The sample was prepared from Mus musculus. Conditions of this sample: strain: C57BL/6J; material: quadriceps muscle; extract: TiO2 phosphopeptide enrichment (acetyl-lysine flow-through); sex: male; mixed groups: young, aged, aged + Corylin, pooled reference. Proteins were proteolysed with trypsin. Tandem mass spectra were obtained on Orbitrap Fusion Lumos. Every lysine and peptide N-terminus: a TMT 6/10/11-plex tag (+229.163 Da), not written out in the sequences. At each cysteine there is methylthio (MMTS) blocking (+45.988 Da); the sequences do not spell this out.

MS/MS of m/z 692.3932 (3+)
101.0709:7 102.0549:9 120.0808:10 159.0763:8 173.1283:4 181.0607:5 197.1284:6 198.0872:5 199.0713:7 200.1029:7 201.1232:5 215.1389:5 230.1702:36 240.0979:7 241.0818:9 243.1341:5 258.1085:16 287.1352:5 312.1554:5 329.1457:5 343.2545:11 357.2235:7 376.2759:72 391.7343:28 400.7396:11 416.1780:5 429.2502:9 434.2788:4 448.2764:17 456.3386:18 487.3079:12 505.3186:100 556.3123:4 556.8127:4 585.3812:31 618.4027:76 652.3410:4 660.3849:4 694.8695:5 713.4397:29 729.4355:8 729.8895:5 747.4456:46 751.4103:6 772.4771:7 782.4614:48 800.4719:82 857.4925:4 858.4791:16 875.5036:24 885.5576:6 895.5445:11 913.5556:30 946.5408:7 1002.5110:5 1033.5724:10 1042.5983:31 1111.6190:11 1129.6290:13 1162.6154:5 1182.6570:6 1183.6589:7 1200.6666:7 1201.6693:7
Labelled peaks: 505.3186 = y2, 800.4719 = b5, 618.4027 = y3, 376.2759 = y1, 782.4614 = b5-H2O, 747.4456 = y4, 230.1702 = tag ion, 585.3812 = b3, 1042.5983 = b7, 913.5556 = b6, 713.4397 = b4, 875.5036 = y5, 456.3386 = b2, 258.1085 = internal EQ, 858.4791 = y5-NH3, 1129.6290 = b8, 487.3079 = y2-H2O, 1111.6190 = b8-H2O, 895.5445 = b6-H2O, 343.2545 = b1, 1033.5724 = y7, 102.0549 = immonium E, 429.2502 = y5-H2O^2, 729.4355 = y4-H2O, 159.0763 = internal SA, 946.5408 = y6, 200.1029 = internal AQ, 1201.6693 = b9 isotope, 101.0709 = immonium Q, 1183.6589 = b9-H2O isotope, 772.4771 = a5, 1200.6666 = b9, 240.0979 = internal EQ-H2O, 1182.6570 = b9-H2O, 885.5576 = a6, 243.1341 = internal LE, 416.1780 = internal Q(+0.98)SAQ, 287.1352 = internal SAQ, 1162.6154 = y8, 215.1389 = internal LE-CO, 201.1232 = internal SI, 329.1457 = internal AQE, 857.4925 = y5-H2O, 173.1283 = internal SI-CO
Top hit: LLEQSIQ(+0.98)SAQEIEK
Confidence in the match: 0.99
Lower-ranked matches: none found
Modifications: deamidation on Q7 | Chemical formula: C85[13C]8H157N19[15N]2O31 | Theoretical neutral mass: 2074.1563 Da | Explained intensity: 85% | Cleavages seen: 13 of 13 | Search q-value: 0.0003 | Protein's organism: Mus musculus | Neutral mass: 2074.158 Da | Order not shown by the fragments: none